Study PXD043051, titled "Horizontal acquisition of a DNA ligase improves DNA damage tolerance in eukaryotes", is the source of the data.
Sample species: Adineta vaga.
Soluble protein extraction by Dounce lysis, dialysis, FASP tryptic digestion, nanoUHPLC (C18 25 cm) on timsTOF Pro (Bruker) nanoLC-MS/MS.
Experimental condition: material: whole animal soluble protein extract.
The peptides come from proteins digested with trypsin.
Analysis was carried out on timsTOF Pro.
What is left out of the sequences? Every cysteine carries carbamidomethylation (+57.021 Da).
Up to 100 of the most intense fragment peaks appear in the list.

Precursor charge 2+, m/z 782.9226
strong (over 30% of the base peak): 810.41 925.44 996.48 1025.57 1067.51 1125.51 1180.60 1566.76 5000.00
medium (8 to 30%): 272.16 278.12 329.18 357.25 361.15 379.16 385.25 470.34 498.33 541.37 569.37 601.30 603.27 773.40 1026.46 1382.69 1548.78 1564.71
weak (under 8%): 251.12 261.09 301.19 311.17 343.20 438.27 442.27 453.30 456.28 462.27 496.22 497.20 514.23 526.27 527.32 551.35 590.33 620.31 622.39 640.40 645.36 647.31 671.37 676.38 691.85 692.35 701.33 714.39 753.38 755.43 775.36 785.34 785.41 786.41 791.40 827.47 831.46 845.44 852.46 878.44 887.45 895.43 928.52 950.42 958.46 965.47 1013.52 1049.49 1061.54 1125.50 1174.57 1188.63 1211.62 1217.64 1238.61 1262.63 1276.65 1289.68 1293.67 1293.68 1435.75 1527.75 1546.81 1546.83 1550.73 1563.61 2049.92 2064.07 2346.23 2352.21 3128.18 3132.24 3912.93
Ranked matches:
* TGLLIAADGYQSSIR - 0.99
PTMs: none
Theoretical neutral mass: 1563.8257 Da
Error: +3.2 ppm
Backbone bonds with an ion: 9 of 14
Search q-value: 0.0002
Neutral mass: 1563.831 Da
Order not fixed by the main ion series: T1-L3, S12-R15
Labelled peaks: 1067.51 y10 | 996.48 y9 | 1180.60 y11 | 810.41 y7 | 925.44 y8 | 272.16 b3 | 385.25 b4 | 498.33 b5 | 379.16 internal YQS | 569.37 b6 | 361.15 internal YQS-H2O | 470.34 a5 | 357.25 a4 | 541.37 a6 | 590.33 y5 | 640.40 b7 | 551.35 b6-H2O | 462.27 y4 | 1049.49 y10-H2O | 755.43 b8 | 753.38 y6 | 1276.65 y12-NH3 | 622.39 b7-H2O | 1293.68 y12